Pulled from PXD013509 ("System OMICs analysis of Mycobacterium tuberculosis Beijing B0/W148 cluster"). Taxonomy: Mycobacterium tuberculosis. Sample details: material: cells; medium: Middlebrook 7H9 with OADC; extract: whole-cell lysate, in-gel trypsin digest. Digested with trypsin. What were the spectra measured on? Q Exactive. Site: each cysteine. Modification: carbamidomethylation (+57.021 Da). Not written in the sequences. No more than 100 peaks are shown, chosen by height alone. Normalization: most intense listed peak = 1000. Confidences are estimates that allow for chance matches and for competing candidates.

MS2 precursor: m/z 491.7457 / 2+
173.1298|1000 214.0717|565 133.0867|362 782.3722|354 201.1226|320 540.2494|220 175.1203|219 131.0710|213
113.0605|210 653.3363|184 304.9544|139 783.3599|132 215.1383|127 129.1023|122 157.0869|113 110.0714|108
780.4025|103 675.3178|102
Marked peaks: a2 at 173.1298 | y1 at 175.1203 | b2 at 201.1226 | y4 at 540.2494 | y5 at 653.3363 | y6 at 782.3722
Proposed peptide: SLELSYDR
Estimated probability: 99%
Competing matches: nothing close
Modified residues: none
Theoretical neutral mass: 981.4767 Da
Mass error: +0.1 ppm
Explained intensity: 50%
Bonds covered: 4 of 7
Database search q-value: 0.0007
Source protein: Uncharacterized oxidoreductase Rv1543 (Rv1543, P9WGS1)
Species: Mycobacterium tuberculosis
Measured neutral mass: 981.477 Da
Order taken from the database: S1-L2, S5-D7